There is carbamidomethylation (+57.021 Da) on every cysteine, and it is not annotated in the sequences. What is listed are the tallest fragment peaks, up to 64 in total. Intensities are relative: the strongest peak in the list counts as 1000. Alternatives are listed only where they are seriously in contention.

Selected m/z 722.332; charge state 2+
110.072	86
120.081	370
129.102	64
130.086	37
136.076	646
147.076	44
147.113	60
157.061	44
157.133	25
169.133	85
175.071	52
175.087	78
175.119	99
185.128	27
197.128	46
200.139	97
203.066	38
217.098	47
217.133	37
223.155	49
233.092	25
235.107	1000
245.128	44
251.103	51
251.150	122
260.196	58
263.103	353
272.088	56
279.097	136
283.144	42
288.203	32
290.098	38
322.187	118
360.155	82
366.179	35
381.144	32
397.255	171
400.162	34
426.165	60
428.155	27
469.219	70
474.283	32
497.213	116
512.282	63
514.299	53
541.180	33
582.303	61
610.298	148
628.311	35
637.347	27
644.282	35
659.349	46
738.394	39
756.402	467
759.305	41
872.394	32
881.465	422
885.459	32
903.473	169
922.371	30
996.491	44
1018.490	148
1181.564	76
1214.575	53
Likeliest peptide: DFYDFPFDHLK, probability 99%
Modifications: none
Formula: C71H90N14O19
Intensity explained: 70%
Cleavages seen: 9 of 10
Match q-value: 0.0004
From protein: Ceramide phosphoethanolamine synthase isoform X1 (LOC118261865, A0A9R0EDQ6)
Residues: 47-57
Stretches of unproven order: D1-F2
Peak annotations: y(1) 147.11; y(2) 260.20; y(3) 397.26; y(4) 512.28; y(5) 659.35; y(6) 756.40; y(7) 903.47; y(8) 1018.49; y(9) 1181.56; b(2) 263.10; b(3) 426.17; y(1)-H2O 129.10; y(1)-NH3 130.09; y(6)-H2O 738.39; y(7)-H2O 885.46; a(2) 235.11; FP-CO internal 217.13; HL-CO internal 223.16; FP internal 245.13; YD-CO internal 251.10; HL internal 251.15; YD internal 279.10; DFP internal 360.16; DHL internal 366.18; FDH internal 400.16; PFDH internal 497.21; PFDHL internal 610.30; H immonium 110.07; F immonium 120.08; Y immonium 136.08

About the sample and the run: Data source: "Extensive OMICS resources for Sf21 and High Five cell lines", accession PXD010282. Species in the dataset: Spodoptera frugiperda and Trichoplusia ni. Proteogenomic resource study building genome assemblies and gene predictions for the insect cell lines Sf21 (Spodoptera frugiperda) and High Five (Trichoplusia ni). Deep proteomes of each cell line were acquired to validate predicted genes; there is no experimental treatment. Sample details: strain: Sf21; material: cells; extract: tryptic peptides, high pH reversed-phase prefractionated; method: MaxQuant Andromeda peak list, HCD FTMS. Protease for the digest: trypsin. These are deconvoluted peaks, so an ion of higher charge, the precursor included, can appear at its 1+ m/z.